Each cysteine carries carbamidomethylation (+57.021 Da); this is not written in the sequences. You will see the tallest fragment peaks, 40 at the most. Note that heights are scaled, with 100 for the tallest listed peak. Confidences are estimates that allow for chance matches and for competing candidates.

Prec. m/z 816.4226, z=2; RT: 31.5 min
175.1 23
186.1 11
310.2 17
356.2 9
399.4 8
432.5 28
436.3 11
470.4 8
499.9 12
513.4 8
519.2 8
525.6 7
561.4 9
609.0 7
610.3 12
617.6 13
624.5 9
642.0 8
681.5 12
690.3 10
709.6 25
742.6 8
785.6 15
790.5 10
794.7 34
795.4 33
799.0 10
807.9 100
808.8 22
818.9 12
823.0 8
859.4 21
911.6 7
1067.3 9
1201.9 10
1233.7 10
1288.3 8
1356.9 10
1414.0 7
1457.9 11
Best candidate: LTIANATAGEEERTR 99%
Modifications: none
Backbone bonds with an ion: 8 of 14
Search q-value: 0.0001
Protein match: Translation initiation factor IF-2 (infB, A0A2N9AQR3)
Residues: 363-377
Species: Methylorubrum extorquens
Observed mass: 1630.831 Da
What each peak is:
175.1 23 y1
186.1 11 ?
310.2 17 b3-H2O
356.2 9 ?
399.4 8 b4
432.5 28 y3
436.3 11 ?
470.4 8 ?
499.9 12 ?
513.4 8 b5
519.2 8 ?
525.6 7 ?
561.4 9 y4
609.0 7 ?
610.3 12 ?
617.6 13 y11(2+)
624.5 9 ?
642.0 8 ?
681.5 12 ?
690.3 10 y5
709.6 25 y13(2+)
742.6 8 ?
785.6 15 a9
790.5 10 ?
794.7 34 ?
795.4 33 b9-H2O
799.0 10 ?
807.9 100 precursor-H2O(2+)
808.8 22 ?
818.9 12 ?
823.0 8 ?
859.4 21 y7-NH3
911.6 7 ?
1067.3 9 ?
1201.9 10 ?
1233.7 10 y11
1288.3 8 ?
1356.9 10 b13
1414.0 7 ?
1457.9 11 b14

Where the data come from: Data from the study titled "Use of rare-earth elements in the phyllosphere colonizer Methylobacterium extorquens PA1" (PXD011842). Taxonomy: Methylorubrum extorquens PA1. Proteolytic enzyme: trypsin. Instrument: Orbitrap Fusion, HCD. The fragment scans are low resolution (about ±0.5 m/z).